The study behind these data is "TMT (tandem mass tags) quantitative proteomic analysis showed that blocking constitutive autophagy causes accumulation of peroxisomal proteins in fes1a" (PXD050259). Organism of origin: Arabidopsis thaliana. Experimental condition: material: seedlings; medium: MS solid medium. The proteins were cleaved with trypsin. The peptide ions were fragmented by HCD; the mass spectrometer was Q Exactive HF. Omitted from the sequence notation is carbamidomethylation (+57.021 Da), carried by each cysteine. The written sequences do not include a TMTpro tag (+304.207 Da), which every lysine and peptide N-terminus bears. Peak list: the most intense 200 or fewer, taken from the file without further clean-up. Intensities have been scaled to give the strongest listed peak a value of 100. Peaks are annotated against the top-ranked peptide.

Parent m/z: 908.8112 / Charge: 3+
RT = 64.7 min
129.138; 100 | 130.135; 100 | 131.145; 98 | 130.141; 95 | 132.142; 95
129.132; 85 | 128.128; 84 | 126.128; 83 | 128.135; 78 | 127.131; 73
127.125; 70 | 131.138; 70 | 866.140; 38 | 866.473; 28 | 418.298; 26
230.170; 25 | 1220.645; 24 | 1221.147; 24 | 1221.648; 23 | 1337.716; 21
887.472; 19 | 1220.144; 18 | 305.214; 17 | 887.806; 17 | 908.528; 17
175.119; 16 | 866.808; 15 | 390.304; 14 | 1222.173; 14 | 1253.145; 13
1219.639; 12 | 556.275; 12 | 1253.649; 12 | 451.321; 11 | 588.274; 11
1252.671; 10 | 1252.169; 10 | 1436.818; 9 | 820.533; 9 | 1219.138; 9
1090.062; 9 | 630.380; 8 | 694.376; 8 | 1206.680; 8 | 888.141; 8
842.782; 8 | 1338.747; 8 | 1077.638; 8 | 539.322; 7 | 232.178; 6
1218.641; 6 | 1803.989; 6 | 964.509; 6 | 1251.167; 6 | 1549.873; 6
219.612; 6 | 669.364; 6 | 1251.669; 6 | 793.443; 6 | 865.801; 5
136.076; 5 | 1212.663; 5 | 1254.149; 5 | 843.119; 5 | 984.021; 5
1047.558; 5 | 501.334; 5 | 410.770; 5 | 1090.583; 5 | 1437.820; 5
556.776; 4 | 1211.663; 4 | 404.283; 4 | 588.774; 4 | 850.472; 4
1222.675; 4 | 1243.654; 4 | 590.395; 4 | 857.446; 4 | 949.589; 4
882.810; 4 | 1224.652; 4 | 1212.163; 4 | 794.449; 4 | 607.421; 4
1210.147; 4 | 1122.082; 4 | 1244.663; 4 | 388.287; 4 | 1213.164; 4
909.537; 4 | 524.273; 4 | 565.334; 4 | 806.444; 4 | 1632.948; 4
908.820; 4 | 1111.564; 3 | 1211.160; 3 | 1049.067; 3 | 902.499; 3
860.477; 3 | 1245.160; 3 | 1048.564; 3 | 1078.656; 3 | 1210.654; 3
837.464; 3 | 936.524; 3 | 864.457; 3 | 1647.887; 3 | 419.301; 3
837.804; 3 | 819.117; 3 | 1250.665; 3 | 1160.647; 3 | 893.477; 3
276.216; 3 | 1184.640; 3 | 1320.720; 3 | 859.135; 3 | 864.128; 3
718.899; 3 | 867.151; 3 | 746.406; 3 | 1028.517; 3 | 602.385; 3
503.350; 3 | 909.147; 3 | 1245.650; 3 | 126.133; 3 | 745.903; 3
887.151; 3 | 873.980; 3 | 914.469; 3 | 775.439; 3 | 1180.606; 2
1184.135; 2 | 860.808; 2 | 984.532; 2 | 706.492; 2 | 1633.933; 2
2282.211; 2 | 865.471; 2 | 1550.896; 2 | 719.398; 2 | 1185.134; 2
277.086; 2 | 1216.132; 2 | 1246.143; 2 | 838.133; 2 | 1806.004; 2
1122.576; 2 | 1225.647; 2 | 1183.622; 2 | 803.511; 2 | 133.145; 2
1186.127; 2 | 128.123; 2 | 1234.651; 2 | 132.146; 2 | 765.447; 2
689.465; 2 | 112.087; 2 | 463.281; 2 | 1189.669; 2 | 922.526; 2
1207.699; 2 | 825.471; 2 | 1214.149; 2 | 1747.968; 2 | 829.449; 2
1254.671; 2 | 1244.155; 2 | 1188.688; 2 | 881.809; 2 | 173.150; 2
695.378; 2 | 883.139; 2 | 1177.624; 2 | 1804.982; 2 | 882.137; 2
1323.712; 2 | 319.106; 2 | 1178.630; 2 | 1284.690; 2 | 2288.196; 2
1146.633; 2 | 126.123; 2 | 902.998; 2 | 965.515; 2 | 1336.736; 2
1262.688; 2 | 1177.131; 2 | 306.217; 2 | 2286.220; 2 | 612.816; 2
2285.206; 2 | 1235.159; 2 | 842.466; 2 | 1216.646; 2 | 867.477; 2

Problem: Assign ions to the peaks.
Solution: y1+ (175.119); y2+ (607.421); y3+ (706.492); y4+ (820.533); y4++ (410.770); y5+ (949.589); y6+ (1077.638); y6++ (539.322); y7+ (1206.680); y8+ (1337.716); y8++ (669.364); y9++ (718.899); y10+ (1549.873); y10++ (775.439); b1+ (418.298); b2+ (565.334); b3+ (694.376); b4+ (857.446); b5+ (914.469); b6+ (1028.517); y2-NH3+ (590.395); y3-NH3+ (689.465); y4-NH3+ (803.511); b2-CH4SO+ (501.334); b3-CH4SO+ (630.380); b4-CH4SO+ (793.443); b6-CH4SO+ (964.509); a1+ (390.304); a4+ (829.449); p-CH4SO+++ (887.472); int(GNM[+15.9949]) (319.106); imm. R-NH3 (112.087); imm. Y (136.076); intact tag (305.214); tag reporter (126.123); tag reporter (126.128); tag reporter (126.133); tag reporter (127.125); tag reporter (127.131); tag reporter (128.123); tag reporter (128.128); tag reporter (128.135); tag reporter (129.132); tag reporter (129.138); tag reporter (130.135); tag reporter (130.141); tag reporter (131.138); tag reporter (131.145); tag reporter (132.142); tag reporter (132.146); tag reporter (133.145); intact tag M+1 (306.217); b1+ M+1 (419.301); b3+ M+1 (695.378); y9++ M+1 (719.398); b4-CH4SO+ M+1 (794.449); p-CH4SO+++ M+1 (887.806); p-CH4SO+++ M+2 (888.141); b6-CH4SO+ M+1 (965.515)

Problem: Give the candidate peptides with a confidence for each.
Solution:
  LM[+15.9949]EYGNM[+15.9949]LVMEQENVKR [0.90]